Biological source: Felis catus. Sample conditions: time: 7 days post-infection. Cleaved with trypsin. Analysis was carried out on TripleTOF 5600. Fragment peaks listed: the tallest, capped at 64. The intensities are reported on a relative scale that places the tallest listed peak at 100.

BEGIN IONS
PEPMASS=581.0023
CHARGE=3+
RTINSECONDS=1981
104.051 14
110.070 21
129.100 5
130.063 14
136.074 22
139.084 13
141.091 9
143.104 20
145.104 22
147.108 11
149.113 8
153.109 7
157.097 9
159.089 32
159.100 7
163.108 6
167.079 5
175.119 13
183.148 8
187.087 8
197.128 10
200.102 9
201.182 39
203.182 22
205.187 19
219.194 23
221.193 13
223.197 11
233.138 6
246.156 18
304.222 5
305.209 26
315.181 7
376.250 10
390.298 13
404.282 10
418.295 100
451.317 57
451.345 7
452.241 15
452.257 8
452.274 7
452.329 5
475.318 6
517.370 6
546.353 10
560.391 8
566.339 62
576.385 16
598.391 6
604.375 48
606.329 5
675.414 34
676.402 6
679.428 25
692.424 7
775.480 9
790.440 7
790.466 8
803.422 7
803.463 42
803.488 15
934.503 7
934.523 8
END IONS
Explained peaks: {"y1 +K[+304.2054]": 451.32, "y2 +D": 566.34, "y3 +I": 679.43, "b1 +[+304.2054]-L": 418.30, "b2 +W": 604.38, "b3 +A": 675.41, "b4 +Q": 803.46, "b5 +M": 934.50, "y4-NH3": 790.47, "a1": 390.30, "a2": 576.39, "internal AQ": 200.10, "imm M": 104.05, "imm W": 159.09}
Peptide matches:
- [+304.2054]-LWAQMQIDK[+304.2054]	0.99
PTMs: an iTRAQ 8-plex tag on the N-terminus and an iTRAQ 8-plex tag on K9
Molecular formula: C65[13C]14H129N19[15N]2O20S
Calculated monoisotopic mass: 1739.9854 Da
Precursor mass error: -0.2 ppm
Matched intensity: 45%
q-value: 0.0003
Organism: Felis catus